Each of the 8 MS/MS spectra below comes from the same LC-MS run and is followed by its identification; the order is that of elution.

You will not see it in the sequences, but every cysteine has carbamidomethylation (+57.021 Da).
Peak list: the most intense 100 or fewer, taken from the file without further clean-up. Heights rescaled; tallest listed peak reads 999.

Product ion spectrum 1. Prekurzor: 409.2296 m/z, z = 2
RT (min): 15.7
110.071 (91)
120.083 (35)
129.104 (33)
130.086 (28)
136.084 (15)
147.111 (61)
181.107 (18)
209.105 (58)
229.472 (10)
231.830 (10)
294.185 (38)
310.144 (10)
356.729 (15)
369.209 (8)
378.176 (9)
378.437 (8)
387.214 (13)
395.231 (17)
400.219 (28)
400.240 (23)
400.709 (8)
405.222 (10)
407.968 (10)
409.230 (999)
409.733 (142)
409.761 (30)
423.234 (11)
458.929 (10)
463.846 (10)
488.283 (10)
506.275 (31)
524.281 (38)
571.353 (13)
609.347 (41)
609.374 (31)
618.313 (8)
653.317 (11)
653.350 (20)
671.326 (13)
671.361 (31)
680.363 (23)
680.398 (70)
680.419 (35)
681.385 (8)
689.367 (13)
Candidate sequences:
#1 HATLTFK - confident
Monoisotopic mass: 816.4494 Da; Cleavages seen: 6 of 6
Fragment assignments:
* 110.071 = H immonium
* 120.083 = F immonium
* 129.104 = y1-H2O
* 130.086 = y1-NH3
* 147.111 = y1
* 181.107 = a2
* 209.105 = b2
* 294.185 = y2
* 310.144 = b3
* 395.231 = y3
* 400.219 = parent-H2O++
* 400.709 = parent-NH3++
* 405.222 = b4-H2O
* 409.230 = parent++
* 409.733 = parent++ isotope
* 423.234 = b4
* 506.275 = b5-H2O
* 524.281 = b5
* 609.374 = y5
* 653.350 = b6-H2O
* 671.361 = b6
* 680.398 = y6

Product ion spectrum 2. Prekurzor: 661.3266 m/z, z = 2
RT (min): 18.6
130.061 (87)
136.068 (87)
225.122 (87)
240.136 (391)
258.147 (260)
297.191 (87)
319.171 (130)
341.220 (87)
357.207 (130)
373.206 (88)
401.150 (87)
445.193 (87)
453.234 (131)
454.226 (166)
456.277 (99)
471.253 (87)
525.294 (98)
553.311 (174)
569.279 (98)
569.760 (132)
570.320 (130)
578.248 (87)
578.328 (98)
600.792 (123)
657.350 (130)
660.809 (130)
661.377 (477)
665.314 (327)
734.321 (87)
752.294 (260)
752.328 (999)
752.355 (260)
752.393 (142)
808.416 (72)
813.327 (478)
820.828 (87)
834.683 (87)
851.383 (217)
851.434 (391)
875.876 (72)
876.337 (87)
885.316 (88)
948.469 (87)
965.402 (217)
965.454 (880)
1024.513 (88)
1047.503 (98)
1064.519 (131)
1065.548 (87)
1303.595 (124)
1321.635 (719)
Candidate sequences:
#1 GTVVNVSSVCGSR - confident
Monoisotopic mass: 1320.6456 Da; Cleavages seen: 7 of 12
Fragment assignments:
* 240.136 = b3-H2O
* 258.147 = b3
* 319.171 = y3
* 357.207 = b4
* 373.206 = internal-VSSV
* 453.234 = b5-H2O
* 454.226 = b5-NH3
* 471.253 = b5
* 553.311 = b6-NH3
* 570.320 = b6
* 578.248 = y5
* 657.350 = b7
* 665.314 = y6
* 734.321 = y7-H2O
* 752.328 = y7
* 851.383 = y8
* 965.454 = y9
* 1047.503 = y10-NH3
* 1064.519 = y10
* 1321.635 = parent

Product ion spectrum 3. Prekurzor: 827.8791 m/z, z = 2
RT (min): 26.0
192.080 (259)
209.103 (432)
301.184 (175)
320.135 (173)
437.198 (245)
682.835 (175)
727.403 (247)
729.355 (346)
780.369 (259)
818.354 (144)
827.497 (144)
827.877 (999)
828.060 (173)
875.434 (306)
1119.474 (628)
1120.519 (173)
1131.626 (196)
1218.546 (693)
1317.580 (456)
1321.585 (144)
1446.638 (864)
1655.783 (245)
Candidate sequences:
#1 AHEVVEDGYEFFGR - probable
Monoisotopic mass: 1653.7423 Da; Cleavages seen: 6 of 13; Species: Opisthorchis viverrini
Fragment assignments:
* 209.103 = b2
* 320.135 = b3-H2O
* 437.198 = b4
* 780.369 = b7
* 818.354 = y6
* 827.877 = parent++
* 875.434 = y7
* 1119.474 = y9
* 1218.546 = y10
* 1317.580 = y11
* 1446.638 = y12

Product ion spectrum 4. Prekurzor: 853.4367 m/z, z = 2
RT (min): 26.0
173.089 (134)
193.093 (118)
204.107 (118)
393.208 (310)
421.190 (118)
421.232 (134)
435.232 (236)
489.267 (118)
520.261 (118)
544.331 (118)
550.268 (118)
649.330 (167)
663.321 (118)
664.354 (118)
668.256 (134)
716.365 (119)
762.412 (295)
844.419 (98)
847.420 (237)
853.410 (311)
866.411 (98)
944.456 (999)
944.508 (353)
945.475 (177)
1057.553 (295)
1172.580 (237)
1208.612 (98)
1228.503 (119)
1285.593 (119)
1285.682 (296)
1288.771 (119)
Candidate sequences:
#1 VTGYIDLPGGQESELK - probable
Monoisotopic mass: 1704.8570 Da; Cleavages seen: 5 of 15; Species: Opisthorchis viverrini
Fragment assignments:
* 435.232 = internal-TGYI
* 520.261 = y10-H2O++
* 649.330 = b6
* 716.365 = y6-NH3
* 762.412 = b7
* 844.419 = parent-H2O++
* 847.420 = y8
* 944.456 = y9
* 1057.553 = y10
* 1172.580 = y11
* 1285.682 = y12

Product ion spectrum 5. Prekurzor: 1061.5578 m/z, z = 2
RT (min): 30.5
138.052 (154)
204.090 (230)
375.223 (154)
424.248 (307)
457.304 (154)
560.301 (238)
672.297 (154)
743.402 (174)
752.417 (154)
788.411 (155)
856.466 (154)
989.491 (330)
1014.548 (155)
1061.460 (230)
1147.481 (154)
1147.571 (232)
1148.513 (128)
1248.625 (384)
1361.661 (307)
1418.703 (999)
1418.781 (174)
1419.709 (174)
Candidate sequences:
#1 AGLVSLYGLTGTSNVQGEEVK - probable
Monoisotopic mass: 2121.0954 Da; Cleavages seen: 7 of 20
Fragment assignments:
* 375.223 = y3
* 743.402 = b8-H2O
* 788.411 = y7
* 856.466 = b9-H2O
* 989.491 = y9
* 1014.548 = b11-H2O
* 1147.571 = y11
* 1248.625 = y12
* 1361.661 = y13
* 1418.703 = y14
* 1419.709 = y14 isotope

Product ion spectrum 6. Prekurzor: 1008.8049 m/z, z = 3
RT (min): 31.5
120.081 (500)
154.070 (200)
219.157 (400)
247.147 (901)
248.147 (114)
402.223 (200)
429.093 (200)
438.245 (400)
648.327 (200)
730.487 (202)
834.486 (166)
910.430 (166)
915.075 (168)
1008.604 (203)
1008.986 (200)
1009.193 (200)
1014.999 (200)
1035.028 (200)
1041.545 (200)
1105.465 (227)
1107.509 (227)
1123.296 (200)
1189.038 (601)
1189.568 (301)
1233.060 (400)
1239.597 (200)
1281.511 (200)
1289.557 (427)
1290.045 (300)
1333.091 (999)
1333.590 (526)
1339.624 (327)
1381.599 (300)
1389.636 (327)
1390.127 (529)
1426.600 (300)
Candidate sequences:
#1 VFISNSYDASTHFESTCEDVLALYQK - probable
Monoisotopic mass: 3023.3859 Da; Cleavages seen: 8 of 25; Species: Opisthorchis viverrini
Fragment assignments:
* 120.081 = F immonium
* 219.157 = a2
* 247.147 = b2
* 248.147 = b2 isotope
* 438.245 = y3
* 648.327 = b6
* 834.486 = y7
* 1107.509 = y19++
* 1189.038 = y20++
* 1289.557 = y22++
* 1290.045 = y22++ isotope
* 1333.091 = y23++
* 1333.590 = y23++ isotope
* 1339.624 = y11
* 1389.636 = y24++
* 1390.127 = y24++ isotope

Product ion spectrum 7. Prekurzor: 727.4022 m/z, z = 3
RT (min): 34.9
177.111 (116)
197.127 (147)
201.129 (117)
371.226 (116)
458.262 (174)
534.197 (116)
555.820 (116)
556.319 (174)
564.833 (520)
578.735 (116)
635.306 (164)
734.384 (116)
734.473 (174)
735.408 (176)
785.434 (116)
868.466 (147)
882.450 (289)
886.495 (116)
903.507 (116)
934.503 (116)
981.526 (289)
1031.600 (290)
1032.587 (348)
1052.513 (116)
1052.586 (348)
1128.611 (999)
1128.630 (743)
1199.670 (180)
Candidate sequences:
#1 IDPNTEVLVAPPSLYLPSVR - probable
Monoisotopic mass: 2179.1889 Da; Cleavages seen: 6 of 19
Fragment assignments:
* 201.129 = a2
* 458.262 = y4
* 555.820 = y10-H2O++
* 556.319 = y10-NH3++
* 564.833 = y10++
* 882.450 = b8
* 934.503 = y8
* 981.526 = b9
* 1031.600 = y9
* 1032.587 = y9 isotope
* 1052.586 = b10
* 1128.630 = y10
* 1199.670 = y11

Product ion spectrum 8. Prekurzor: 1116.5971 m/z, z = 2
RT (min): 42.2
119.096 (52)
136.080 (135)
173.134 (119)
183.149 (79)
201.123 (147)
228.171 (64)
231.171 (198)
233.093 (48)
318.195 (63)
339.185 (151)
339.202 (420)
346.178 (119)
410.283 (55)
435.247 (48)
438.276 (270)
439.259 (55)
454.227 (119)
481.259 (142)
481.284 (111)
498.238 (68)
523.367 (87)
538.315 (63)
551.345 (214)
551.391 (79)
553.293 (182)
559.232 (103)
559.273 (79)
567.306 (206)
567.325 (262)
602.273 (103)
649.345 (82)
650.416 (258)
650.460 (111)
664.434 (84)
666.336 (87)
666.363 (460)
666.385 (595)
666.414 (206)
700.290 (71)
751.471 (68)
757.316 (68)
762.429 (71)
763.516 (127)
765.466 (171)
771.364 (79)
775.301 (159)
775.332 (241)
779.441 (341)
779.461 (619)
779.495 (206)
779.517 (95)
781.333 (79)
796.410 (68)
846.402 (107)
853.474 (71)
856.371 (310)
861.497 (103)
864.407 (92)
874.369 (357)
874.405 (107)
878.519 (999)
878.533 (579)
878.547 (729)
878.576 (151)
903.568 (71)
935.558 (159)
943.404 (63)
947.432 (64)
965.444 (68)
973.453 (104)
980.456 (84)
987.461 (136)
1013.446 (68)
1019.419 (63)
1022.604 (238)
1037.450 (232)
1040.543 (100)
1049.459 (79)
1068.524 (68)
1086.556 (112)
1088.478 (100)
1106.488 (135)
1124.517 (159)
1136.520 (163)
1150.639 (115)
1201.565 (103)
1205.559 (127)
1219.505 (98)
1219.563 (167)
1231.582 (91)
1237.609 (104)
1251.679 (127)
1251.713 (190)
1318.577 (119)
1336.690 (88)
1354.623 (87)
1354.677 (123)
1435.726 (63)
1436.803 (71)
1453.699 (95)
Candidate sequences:
#1 LDPLQVLVGSQTGQTDVYSIV - confident
Monoisotopic mass: 2231.1685 Da; Cleavages seen: 13 of 20; Species: Opisthorchis viverrini
Fragment assignments:
* 201.123 = a2
* 231.171 = y2
* 318.195 = y3
* 339.202 = internal-PLQ
* 438.276 = internal-PLQV
* 439.259 = b4
* 454.227 = internal-DPLQ
* 481.259 = y4
* 551.345 = internal-PLQVL
* 567.306 = b5
* 649.345 = b6-NH3
* 650.416 = internal-PLQVLV
* 666.385 = b6
* 751.471 = a7
* 762.429 = b7-NH3
* 779.461 = b7
* 796.410 = y7
* 861.497 = b8-NH3
* 878.533 = b8
* 935.558 = b9
* 1022.604 = b10
* 1150.639 = b11
* 1251.679 = b12
* 1336.690 = y13-H2O
* 1354.623 = y13
* 1435.726 = y14-H2O
* 1436.803 = b14
* 1453.699 = y14

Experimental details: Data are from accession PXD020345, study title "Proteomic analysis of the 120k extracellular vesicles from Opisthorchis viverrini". Derived from Opisthorchis viverrini. Sample conditions: material: 120k extracellular vesicles from adult worm excretory/secretory products; medium: RPMI 1640 with 1% glucose; extract: intravesicular cargo proteins (sonication release); fraction: gel slice 4. Enzyme: trypsin. Instrument | TripleTOF 6600.